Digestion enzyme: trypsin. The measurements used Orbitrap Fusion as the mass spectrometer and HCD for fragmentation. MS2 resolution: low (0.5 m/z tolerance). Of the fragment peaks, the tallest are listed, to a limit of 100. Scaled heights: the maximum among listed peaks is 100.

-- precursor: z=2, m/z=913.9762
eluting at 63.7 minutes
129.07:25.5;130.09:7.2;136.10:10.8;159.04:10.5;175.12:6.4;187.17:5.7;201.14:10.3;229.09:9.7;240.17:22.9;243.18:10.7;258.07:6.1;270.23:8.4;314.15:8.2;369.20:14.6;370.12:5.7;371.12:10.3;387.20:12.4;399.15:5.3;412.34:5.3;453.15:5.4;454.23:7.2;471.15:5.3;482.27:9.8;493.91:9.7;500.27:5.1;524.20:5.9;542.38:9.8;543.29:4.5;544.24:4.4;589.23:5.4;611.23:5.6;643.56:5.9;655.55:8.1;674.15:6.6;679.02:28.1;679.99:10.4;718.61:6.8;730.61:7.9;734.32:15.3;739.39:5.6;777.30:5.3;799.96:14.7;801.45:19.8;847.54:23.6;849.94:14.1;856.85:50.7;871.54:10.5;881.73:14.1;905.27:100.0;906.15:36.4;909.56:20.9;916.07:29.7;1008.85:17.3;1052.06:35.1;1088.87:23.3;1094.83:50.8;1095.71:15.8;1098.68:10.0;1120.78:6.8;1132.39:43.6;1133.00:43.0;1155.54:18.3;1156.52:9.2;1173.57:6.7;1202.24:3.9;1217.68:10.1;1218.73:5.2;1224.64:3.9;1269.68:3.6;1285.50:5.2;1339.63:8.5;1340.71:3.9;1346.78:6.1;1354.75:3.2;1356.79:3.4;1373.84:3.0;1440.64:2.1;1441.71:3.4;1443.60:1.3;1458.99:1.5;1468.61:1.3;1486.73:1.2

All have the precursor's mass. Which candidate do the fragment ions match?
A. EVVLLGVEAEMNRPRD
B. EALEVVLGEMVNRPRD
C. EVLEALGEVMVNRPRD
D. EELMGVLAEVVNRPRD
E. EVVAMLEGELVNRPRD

C
b and y ions with a match: 8 for A, 10 for B, 15 for C, 5 for D and 10 for E.

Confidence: 99%
Identified fragments:
y3	387.20
y8^2	493.91
y11	1285.50
y11^2	643.56
y12	1356.79
y12^2	679.02
y14^2	799.96
y15^2	849.94
b2	229.09
b4	471.15
b5	542.38
b6	655.55
b13	1440.64
b15^2	847.54
y3-H2O	369.20
y6-NH3	739.39
y10-NH3	1155.54
y12-NH3	1339.63
y13-NH3	1468.61
b4-H2O	453.15
b4-NH3	454.23
b5-H2O	524.20
a2	201.14
a3	314.15
precursor-H2O^2	905.27
y10-NH3 iso1	1156.52
y12-NH3 iso1	1340.71